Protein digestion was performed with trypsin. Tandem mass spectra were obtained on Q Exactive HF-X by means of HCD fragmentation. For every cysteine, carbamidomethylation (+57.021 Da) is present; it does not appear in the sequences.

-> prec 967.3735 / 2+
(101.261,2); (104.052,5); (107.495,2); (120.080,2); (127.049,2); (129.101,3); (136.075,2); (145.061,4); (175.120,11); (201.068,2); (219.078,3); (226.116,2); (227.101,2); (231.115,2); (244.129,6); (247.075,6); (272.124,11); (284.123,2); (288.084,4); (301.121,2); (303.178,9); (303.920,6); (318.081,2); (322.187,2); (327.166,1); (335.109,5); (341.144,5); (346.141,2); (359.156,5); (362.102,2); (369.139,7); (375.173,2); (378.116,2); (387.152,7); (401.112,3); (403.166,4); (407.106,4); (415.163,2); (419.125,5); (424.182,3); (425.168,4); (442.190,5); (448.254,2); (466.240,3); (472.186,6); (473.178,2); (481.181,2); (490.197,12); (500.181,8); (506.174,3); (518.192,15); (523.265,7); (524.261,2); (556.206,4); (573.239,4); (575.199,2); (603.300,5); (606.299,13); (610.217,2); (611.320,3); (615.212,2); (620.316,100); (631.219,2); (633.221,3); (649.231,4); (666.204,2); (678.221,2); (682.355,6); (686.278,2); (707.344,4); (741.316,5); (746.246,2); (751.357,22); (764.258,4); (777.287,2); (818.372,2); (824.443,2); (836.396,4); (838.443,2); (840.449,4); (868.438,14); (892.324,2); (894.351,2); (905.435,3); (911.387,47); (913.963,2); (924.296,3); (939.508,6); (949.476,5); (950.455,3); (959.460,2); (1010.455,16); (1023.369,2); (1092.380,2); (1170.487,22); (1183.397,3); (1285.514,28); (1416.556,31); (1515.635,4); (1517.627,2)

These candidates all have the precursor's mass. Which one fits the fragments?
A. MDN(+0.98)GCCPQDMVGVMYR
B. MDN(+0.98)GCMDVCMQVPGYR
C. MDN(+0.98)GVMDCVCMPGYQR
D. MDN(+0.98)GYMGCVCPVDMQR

Option C: MDN(+0.98)GVMDCVCMPGYQR. Totals of matched b and y ions: 5 for A, 7 for B, 21 for C and 6 for D.

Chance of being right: 0.99
Marked peaks: 104.052 [Imm-M] | 136.075 [Imm-Y] | 175.120 [y(1)] | 219.078 [a(2)] | 231.115 [VM internal] | 247.075 [b(2)] | 272.124 [N(+0.98)GV internal] | 288.084 [DN(+0.98)G internal] | 303.178 [y(2)] | 346.141 [VMD internal] | 362.102 [b(3)] | 387.152 [DN(+0.98)GV internal] | 401.112 [b(4)-H2O] | 403.166 [N(+0.98)GVM internal] | 407.106 [MDC internal] | 419.125 [b(4)] | 466.240 [y(3)] | 490.197 [a(5)] | 500.181 [b(5)-H2O] | 506.174 [VMDC internal] | 518.192 [b(5)] | 523.265 [y(4)] | 620.316 [y(5)] | 631.219 [b(6)-H2O] | 649.231 [b(6)] | 746.246 [b(7)-H2O] | 751.357 [y(6)] | 764.258 [b(7)] | 894.351 [y(7)-NH3] | 911.387 [y(7)] | 924.296 [b(8)] | 1010.455 [y(8)] | 1023.369 [b(9)] | 1170.487 [y(9)] | 1183.397 [b(10)] | 1285.514 [y(10)] | 1416.556 [y(11)] | 1515.635 [y(12)]